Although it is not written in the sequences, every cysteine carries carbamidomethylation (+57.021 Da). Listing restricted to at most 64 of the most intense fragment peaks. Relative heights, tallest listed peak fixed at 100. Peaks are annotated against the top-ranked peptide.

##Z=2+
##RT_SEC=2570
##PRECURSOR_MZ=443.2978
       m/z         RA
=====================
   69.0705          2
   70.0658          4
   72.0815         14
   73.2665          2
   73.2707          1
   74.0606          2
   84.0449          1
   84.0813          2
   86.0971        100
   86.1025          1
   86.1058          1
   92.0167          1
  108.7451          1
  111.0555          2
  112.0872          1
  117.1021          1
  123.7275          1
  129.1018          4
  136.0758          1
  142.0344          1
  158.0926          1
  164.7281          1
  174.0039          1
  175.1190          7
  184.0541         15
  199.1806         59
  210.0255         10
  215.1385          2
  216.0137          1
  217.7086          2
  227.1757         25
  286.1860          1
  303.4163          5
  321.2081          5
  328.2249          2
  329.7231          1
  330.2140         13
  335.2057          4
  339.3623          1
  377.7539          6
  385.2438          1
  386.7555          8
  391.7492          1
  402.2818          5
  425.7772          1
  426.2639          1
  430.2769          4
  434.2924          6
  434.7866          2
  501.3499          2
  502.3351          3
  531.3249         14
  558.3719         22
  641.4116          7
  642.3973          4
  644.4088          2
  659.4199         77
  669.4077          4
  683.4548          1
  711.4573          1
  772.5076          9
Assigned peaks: 402.2818 [y3] | 501.3499 [y4] | 558.3719 [y5] | 659.4199 [y6] | 330.2140 [y6^2] | 772.5076 [y7] | 386.7555 [y7^2] | 227.1757 [b2] | 328.2249 [b3] | 385.2438 [b4] | 129.1018 [y1-18] | 286.1860 [y2-17] | 641.4116 [y6-18] | 642.3973 [y6-17] | 321.2081 [y6-18^2] | 377.7539 [y7-18^2] | 199.1806 [a2] | 434.2924 [precursor-18^2] | 434.7866 [precursor-17^2] | 215.1385 [internal LT] | 72.0815 [Imm-V] | 74.0606 [Imm-T] | 84.0813 [Imm-K-17] | 86.0971 [Imm-L/I] | 112.0872 [Imm-R-17]
Matches: {"ILTGVVRK": "near certain"}
Molecular formula: C40H76N12O10; Theoretical neutral mass: 884.5807 Da; Explained intensity: 78%; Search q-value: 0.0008; Source protein: Small ribosomal subunit protein uS17 (Dvir\GJ21555, A0A0Q9WB93); Location: 69-76; Residues whose order the peaks leave open: V6-K8

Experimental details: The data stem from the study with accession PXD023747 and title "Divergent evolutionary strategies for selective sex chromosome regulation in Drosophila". Organism: Drosophila virilis. Recorded for this sample: treatment: FLAG pull-down of MSL2vir-FLAG; extract: anti-FLAG affinity purification, on-bead tryptic digest. Digest: trypsin. Acquisition: HCD on Q Exactive HF.